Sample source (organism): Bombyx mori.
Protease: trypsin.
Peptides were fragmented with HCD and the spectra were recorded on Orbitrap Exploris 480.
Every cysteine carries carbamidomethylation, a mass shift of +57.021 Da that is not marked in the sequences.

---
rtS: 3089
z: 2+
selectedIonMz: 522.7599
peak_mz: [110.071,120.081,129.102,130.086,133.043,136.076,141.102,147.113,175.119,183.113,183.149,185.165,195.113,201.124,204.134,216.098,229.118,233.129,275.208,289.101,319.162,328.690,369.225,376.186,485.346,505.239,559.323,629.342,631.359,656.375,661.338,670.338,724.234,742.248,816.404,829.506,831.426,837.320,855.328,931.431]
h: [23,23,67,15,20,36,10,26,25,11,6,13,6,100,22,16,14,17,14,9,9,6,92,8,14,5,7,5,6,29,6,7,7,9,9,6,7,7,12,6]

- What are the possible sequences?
  1. LDCPAALER: confident, 99%

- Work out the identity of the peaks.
  201.124 -> a2, 656.375 -> y6, 175.119 -> y1, 133.043 -> C(cam) immonium, 229.118 -> b2, 816.404 -> y7, 559.323 -> y5, 931.431 -> y8, 328.690 -> y6 2+

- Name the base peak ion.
  Assignment for m/z 201.124: a2, i.e. the first 2 residues (LD), charge 1+, minus CO.

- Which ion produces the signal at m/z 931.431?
  m/z 931.431 is labelled y8, which refers to the last 8 residues (DCPAALER), charge 1+.

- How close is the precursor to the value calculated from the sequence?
  The calculated m/z comes out at 522.7608, for an error of -1.7 ppm.

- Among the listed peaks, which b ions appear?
  b2.